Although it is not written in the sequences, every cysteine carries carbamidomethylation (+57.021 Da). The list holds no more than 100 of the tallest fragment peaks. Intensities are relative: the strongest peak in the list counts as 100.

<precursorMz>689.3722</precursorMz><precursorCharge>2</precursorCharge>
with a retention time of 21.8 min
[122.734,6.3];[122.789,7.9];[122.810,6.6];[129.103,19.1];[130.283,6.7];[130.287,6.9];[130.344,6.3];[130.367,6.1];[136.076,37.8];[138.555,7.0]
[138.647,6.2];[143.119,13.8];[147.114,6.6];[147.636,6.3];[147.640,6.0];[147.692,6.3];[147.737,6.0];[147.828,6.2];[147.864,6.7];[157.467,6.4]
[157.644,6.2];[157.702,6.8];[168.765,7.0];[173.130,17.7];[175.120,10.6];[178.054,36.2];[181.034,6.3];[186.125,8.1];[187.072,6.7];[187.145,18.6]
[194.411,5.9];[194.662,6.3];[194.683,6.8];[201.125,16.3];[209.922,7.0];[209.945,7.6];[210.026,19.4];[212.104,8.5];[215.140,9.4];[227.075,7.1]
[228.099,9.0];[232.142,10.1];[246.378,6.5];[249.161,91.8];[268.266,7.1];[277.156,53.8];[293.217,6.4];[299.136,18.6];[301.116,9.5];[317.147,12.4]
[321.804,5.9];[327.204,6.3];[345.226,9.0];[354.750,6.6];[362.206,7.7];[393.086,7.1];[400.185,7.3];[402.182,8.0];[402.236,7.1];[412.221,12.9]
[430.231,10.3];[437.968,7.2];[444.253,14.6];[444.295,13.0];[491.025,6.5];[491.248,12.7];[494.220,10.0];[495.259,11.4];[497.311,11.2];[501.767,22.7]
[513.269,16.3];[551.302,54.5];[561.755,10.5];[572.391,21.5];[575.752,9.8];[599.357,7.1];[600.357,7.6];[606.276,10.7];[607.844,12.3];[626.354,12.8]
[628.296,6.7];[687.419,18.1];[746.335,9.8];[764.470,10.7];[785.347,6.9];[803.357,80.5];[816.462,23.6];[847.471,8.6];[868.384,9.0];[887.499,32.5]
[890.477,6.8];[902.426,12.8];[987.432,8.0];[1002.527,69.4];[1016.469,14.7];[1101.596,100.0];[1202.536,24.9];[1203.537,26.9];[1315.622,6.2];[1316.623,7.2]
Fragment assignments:
136.076: imm Y
175.120: y1
187.072: int DA
232.142: y2
249.161: a2
277.156: b2
345.226: y3
444.253: y8++
444.295: y4
491.248: b4
501.767: y9++
551.302: y10++
572.391: y5
607.844: y11++
687.419: y6
816.462: y7
887.499: y8
1002.527: y9
1101.596: y10
Interpretation: YIVDAEDKVLGR, probability 99%
Formula: C61H100N16O20 | Monoisotopic mass: 1376.7300 Da | Protein match: Large ribosomal subunit protein uL13 (rplM, Q1Q7L6) | Protein positions: 16-27 | Taxon: Kuenenia stuttgartiensis

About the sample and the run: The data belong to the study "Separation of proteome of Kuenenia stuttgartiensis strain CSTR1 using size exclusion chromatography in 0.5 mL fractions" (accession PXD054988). The sample was prepared from Candidatus Kuenenia stuttgartensis. Digestion: trypsin. The fragmentation method was HCD, and the measurements were made on Orbitrap Fusion.